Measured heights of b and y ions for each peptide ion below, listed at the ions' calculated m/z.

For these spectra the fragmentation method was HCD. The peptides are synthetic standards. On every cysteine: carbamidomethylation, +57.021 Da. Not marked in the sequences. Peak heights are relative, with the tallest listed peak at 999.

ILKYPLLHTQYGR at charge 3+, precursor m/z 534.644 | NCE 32
175.119	290	y1
227.175	130	b2
381.188	160	y6++
395.204	50	y3
437.730	100	y7++
494.272	80	y8++
518.334	50	b4
523.262	80	y4
542.799	999	y9++
624.330	769	y10++
688.378	260	y11++
744.920	100	y12++
761.369	280	y6
874.453	160	y7
987.537	100	y8
1084.590	290	y9

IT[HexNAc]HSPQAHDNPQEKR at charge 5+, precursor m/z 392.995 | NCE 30
175.119	410	y1
303.214	659	y2
329.188	689	y5++
432.257	759	y3
440.553	340	y11+++
443.723	130	y7++
469.564	390	y12+++
512.252	549	y8++
515.250	330	y13+++
547.771	340	y9++
560.315	260	y4
657.368	999	y5
660.326	500	y11++
703.842	579	y12++
771.411	450	y6
886.438	569	y7
1023.497	140	y8

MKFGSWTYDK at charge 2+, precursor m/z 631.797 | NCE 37
147.113	450	y1
260.143	420	b2
262.140	679	y2
407.211	360	b3
425.203	709	y3
464.233	20	b4
526.251	689	y4
551.265	60	b5
566.277	100	y9++
712.330	210	y5
737.344	20	b6
799.362	170	y6
856.384	689	y7
1003.452	999	y8
1131.547	110	y9

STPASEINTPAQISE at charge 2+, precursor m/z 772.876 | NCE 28
148.060	270	y1
189.087	110	b2
235.092	999	y2
286.140	20	b3
348.177	180	y3
357.177	160	b4
444.209	40	b5
476.235	80	y4
547.272	30	y5
573.251	110	b6
644.325	799	y6
686.336	100	b7
745.373	200	y7
800.378	80	b8
859.416	70	y8
901.426	290	b9
972.500	50	y9
1069.516	60	b11
1188.574	30	y11
1197.575	210	b12
1310.659	90	b13

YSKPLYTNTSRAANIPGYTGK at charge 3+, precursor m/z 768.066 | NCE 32
147.113	70	y1
204.134	130	y2
251.103	40	b2
263.137	40	y5++
305.182	180	y3
379.198	40	b3
468.245	40	y4
525.267	30	y5
622.320	539	y6
725.376	30	y14++
735.404	60	y7
775.900	110	y15++
784.397	60	b14++
840.939	40	b15++
849.446	30	y8
857.431	220	y16++
913.973	120	y17++
962.500	999	y18++
991.521	20	y10
999.508	20	b18++
1026.547	30	y19++
1068.536	10	b9
1070.063	20	y20++
1335.702	20	y13
1449.745	20	y14
1550.792	20	y15
1713.855	20	y16

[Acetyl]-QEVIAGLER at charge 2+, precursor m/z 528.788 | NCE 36
175.119	230	y1
300.119	719	b2
304.162	50	y2
329.698	10	y6++
399.187	330	b3
417.246	50	y3
474.267	539	y4
512.271	60	b4
545.304	869	y5
658.388	999	y6
757.457	400	y7
886.499	709	y8

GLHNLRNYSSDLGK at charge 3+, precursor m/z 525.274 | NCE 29
147.113	446	y1
171.113	61	b2
204.134	384	y2
308.172	261	b3
317.218	722	y3
346.204	46	b6++
484.757	61	b8++
519.277	154	y5
520.262	154	y9++
528.273	138	b9++
535.299	31	b5
576.804	154	y10++
606.309	61	y6
629.302	937	b11++
633.826	999	y11++
685.844	46	b12++
702.355	876	y12++
714.355	138	b13++
769.373	46	y7
1257.597	46	b11

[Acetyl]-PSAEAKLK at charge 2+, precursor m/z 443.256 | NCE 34
147.113	230	y1
227.103	410	b2
260.197	210	y2
298.140	120	b3
330.208	10	y6++
388.292	160	y3
427.182	90	b4
459.329	330	y4
498.219	20	b5
588.372	410	y5
659.409	360	y6
739.398	50	b7
746.441	999	y7

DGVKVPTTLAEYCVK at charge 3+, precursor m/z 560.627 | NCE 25
136.075	20	immonium Y
147.113	50	y1
173.056	10	b2
246.181	20	y2
272.124	30	b3
298.674	20	b6++
349.663	10	y5++
385.181	120	y6++
399.721	30	b8++
400.219	30	b4
406.212	70	y3
441.723	120	y7++
456.263	110	b9++
491.782	70	b10++
492.247	30	y8++
499.287	120	b5
556.303	20	b11++
569.275	330	y4
591.297	10	y10++
697.388	100	b7
698.318	589	y5
704.879	30	y12++
754.413	40	y13++
769.355	999	y6
798.436	579	b8
882.439	150	y7
911.520	130	b9
982.557	20	b10
983.487	50	y8
1111.599	10	b11

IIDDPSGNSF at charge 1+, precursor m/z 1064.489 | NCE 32
166.086	10	y1
227.175	250	b2
253.118	140	y2
342.202	100	b3
367.161	20	y3
457.229	250	b4
511.215	60	y5
554.282	40	b5
608.267	999	y6
641.314	50	b6
698.336	50	b7
723.294	80	y7
812.378	70	b8
899.411	40	b9